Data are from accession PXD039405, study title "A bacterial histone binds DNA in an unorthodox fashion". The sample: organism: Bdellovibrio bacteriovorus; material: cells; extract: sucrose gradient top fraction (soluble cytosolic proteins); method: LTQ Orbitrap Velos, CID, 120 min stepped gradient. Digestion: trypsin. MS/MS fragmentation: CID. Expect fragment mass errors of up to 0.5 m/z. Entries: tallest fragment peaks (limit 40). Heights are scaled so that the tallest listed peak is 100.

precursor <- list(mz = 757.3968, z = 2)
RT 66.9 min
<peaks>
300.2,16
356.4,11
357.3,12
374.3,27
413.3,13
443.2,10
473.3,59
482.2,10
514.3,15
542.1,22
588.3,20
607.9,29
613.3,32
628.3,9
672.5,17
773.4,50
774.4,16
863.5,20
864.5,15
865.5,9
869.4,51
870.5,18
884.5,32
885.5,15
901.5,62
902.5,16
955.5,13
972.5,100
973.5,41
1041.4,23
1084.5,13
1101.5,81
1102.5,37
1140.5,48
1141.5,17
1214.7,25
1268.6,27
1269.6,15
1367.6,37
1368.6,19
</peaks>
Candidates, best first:
* VAEIEAQQGDVQVK, 99%
Modifications: none | Error: +0.4 ppm | Share of listed intensity explained: 91% | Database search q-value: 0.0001 | Source protein: DNA 3'-5' helicase (B9G79_03685, A0A1Z3N5H0) | Residues: 395-408 | Observed mass: 1512.779 Da
Peak labels:
m/z 972.5: y9
m/z 1101.5: y10
m/z 901.5: y8
m/z 473.3: y4
m/z 869.4: b8
m/z 773.4: y7
m/z 1140.5: b11
m/z 973.5: y9 isotope
m/z 1102.5: y10 isotope
m/z 1367.6: b13
m/z 613.3: b6
m/z 884.5: y8-NH3
m/z 607.9: y11²⁺
m/z 374.3: y3
m/z 1268.6: b12
m/z 1214.7: y11
m/z 1041.4: b10
m/z 588.3: y5
m/z 1368.6: b13 isotope
m/z 870.5: b8 isotope
m/z 1141.5: b11 isotope
m/z 672.5: y12²⁺
m/z 300.2: b3
m/z 902.5: y8 isotope
m/z 774.4: y7 isotope
m/z 1269.6: b12 isotope
m/z 885.5: y8-NH3 isotope
m/z 514.3: a5
m/z 413.3: b4
m/z 1084.5: y10-NH3
m/z 955.5: y9-NH3
m/z 357.3: y3-NH3
m/z 628.3: y6-NH3